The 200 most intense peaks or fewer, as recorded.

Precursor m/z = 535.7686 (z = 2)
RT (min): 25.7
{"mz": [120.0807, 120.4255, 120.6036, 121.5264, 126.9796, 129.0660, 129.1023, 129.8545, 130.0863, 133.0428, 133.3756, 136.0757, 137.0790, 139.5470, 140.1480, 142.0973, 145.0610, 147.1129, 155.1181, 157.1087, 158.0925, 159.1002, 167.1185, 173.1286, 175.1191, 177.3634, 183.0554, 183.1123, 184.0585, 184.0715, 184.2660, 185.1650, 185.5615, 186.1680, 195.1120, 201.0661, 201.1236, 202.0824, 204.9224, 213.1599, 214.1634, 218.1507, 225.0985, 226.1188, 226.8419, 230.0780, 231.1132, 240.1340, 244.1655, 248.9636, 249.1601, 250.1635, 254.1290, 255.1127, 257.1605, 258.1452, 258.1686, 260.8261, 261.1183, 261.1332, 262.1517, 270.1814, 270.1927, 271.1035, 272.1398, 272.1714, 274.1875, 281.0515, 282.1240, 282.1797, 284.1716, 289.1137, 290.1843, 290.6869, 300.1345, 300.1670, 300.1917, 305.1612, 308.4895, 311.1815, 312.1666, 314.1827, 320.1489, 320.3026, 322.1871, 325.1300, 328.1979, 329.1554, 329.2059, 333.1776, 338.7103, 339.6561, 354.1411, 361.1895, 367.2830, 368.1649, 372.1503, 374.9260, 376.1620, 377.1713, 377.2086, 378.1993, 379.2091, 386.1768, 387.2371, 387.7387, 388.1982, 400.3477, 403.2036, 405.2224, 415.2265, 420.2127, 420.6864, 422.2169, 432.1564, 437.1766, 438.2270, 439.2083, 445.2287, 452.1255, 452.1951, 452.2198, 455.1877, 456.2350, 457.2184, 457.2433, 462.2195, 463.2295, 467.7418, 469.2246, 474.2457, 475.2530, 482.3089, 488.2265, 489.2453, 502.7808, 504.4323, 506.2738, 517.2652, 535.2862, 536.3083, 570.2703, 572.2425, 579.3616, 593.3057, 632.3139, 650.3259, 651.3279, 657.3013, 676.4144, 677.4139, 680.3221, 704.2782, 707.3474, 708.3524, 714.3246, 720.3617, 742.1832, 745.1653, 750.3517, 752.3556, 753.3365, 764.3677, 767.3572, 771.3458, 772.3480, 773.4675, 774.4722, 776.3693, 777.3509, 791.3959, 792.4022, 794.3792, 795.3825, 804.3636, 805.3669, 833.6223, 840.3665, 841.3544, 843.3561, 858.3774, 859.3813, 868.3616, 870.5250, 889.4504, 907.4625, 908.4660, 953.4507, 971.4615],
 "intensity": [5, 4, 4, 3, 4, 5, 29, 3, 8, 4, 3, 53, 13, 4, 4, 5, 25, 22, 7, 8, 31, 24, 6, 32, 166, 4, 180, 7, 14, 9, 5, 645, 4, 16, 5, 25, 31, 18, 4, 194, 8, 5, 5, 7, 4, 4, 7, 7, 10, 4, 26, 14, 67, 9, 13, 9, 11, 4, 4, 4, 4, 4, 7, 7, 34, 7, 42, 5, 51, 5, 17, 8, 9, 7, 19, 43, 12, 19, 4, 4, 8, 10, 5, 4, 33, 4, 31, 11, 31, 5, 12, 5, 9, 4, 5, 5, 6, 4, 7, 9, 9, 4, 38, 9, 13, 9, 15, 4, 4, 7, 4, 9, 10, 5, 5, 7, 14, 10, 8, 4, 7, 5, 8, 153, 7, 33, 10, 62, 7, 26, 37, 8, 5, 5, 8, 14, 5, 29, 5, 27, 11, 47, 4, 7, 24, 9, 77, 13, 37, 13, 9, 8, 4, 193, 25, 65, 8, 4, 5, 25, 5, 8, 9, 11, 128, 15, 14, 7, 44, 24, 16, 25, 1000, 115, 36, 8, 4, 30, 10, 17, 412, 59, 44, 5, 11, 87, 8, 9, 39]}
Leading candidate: VLSGGSTM(ox)FR
Confidence: confident
PTMs: oxidation on M8
Formula: C45H75N13O15S
Monoisotopic mass: 1069.5226 Da
Intensity explained: 64%
Precursor neutral mass: 1069.523 Da
Residues whose order the peaks leave open: none
Explained peaks: 120.0807: immonium F; 157.1087: y1-H2O; 158.0925: y1-NH3; 175.1191: y1; 184.0715: int(SGG-H2O); 185.1650: a2; 186.1680: a2 isotope; 202.0824: int(SGG); 213.1599: b2; 214.1634: b2 isotope; 240.1340: int(LSG-H2O); 258.1452: int(LSG); 282.1797: b3-H2O; 289.1137: int(SGGS); 300.1917: b3; 305.1612: y2-NH3; 320.1489: y5-H2O^2+; 322.1871: y2; 329.1554: y5^2+; 377.1713: y7-H2O^2+; 386.1768: y7^2+; 405.2224: y3-CH4SO; 420.6864: y8-H2O^2+; 452.1951: y3-NH3; 469.2246: y3; 506.2738: y4-CH4SO; 570.2703: y4; 593.3057: y5-CH4SO; 650.3259: y6-CH4SO; 651.3279: y6-CH4SO isotope; 657.3013: y5; 707.3474: y7-CH4SO; 708.3524: y7-CH4SO isotope; 714.3246: y6; 753.3365: y7-H2O; 771.3458: y7; 772.3480: y7 isotope; 794.3792: y8-CH4SO; 795.3825: y8-CH4SO isotope; 840.3665: y8-H2O; 841.3544: y8-NH3; 858.3774: y8; 859.3813: y8 isotope; 907.4625: y9-CH4SO; 908.4660: y9-CH4SO isotope; 953.4507: y9-H2O; 971.4615: y9

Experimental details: The sample analysed here came from Homo sapiens. Experimental condition: clinical group: histologically normal; time: adult; material: CD4+ T cells; extract: basic reversed-phase peptide fractionation; method: basic reversed-phase fractionation, LTQ Orbitrap Elite; fraction: 17. MS/MS fragmentation: HCD.